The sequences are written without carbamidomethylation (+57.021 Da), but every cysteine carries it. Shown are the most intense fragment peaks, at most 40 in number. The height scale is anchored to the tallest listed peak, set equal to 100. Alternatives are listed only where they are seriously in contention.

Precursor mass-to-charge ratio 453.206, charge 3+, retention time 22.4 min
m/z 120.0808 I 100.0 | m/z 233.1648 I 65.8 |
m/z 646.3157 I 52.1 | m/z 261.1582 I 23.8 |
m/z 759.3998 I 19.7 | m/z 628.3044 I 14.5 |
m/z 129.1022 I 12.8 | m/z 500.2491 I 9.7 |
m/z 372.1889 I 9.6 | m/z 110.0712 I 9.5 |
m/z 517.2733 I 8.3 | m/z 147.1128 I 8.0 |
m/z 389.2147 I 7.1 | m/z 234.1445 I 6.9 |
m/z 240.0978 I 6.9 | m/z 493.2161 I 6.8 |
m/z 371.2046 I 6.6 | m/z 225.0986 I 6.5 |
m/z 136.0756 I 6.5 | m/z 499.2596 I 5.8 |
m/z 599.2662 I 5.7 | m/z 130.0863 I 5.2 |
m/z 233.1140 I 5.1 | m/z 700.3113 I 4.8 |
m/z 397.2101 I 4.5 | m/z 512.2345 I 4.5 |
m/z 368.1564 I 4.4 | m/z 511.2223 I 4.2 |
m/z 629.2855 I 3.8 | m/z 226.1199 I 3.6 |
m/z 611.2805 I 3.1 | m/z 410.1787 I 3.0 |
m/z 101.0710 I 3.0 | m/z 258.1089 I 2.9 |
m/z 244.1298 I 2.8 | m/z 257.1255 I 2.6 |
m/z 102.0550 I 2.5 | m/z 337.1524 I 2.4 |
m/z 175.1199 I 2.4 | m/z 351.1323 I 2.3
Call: HSQGTFTSDYSK
Confidence: 99%
Modifications: none
Chemical formula: C58H84N16O22
Calculated mass: 1356.5946 Da
Cleavages seen: 9 of 11
Precursor neutral mass: 1356.596 Da
Order taken from the database: H1-S2, Q3-G4
Peak identities: {"imm Q": 101.0710, "imm H": 110.0712, "imm F": 120.0808, "y1-H2O": 129.1022, "y1-NH3": 130.0863, "imm Y": 136.0756, "y1": 147.1128, "b2": 225.0986, "y2": 234.1445, "y3": 397.2101, "b4": 410.1787, "b5-H2O": 493.2161, "b5": 511.2223, "y4": 512.2345, "y5": 599.2662, "y6": 700.3113}

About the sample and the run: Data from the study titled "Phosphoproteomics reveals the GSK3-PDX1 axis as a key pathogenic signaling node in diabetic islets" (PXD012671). The study covers Homo sapiens and Mus musculus. Sample conditions: material: pancreatic islets. Protease for the digest: trypsin. Instrument: Q Exactive (fragmentation by HCD).